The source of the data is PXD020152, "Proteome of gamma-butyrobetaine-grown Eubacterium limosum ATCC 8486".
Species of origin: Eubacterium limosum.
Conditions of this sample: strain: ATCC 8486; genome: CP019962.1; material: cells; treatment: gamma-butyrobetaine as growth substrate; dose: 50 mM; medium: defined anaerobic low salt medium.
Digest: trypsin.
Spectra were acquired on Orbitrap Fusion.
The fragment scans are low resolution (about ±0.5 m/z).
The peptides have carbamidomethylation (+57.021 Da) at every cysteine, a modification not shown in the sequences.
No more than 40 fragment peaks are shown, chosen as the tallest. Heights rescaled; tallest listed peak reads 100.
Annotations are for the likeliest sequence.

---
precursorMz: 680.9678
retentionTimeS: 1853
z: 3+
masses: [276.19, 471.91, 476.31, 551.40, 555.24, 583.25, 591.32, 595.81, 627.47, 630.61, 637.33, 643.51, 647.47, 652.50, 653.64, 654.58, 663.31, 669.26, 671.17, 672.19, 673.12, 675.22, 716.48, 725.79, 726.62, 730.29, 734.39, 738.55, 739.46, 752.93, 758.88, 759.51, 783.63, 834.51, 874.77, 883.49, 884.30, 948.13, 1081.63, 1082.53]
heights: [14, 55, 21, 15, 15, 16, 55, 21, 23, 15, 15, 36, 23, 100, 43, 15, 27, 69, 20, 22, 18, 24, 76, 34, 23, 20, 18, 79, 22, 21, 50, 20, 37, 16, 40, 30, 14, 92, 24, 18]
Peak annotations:
276.19 y2 +EK
476.31 y4 +TV
591.32 y5 +D
738.55 y6 +F
1081.63 y9 +DDL
583.25 b6
730.29 b7 +M[+15.9949]
595.81 b11++
652.50 b12++ +L
725.79 b13++ +F
783.63 b14++ +D
883.49 b16++ +TV
948.13 b17++ +E
647.47 y11-H2O++
471.91 b9-H2O++
643.51 b12-H2O++
555.24 a6
675.22 precursor-H2O+++
739.46 y6 iso1
1082.53 y9 iso1
Likeliest peptide: HGSMVAM[+15.9949]TEDDLFDTVEK [0.85]; alternatively HGSM[+15.9949]VAMTEDDLFDTVEK [0.10]
The fragments leave the site open.
PTMs: oxidation on M7; Chemical formula: C85H133N21O33S2; Calculated monoisotopic mass: 2039.8816 Da; Matched intensity: 57%; Cleavages seen: 9 of 17; Neutral mass: 2039.882 Da; Residues whose order the peaks leave open: H1-A6, T8-E9, T15-V16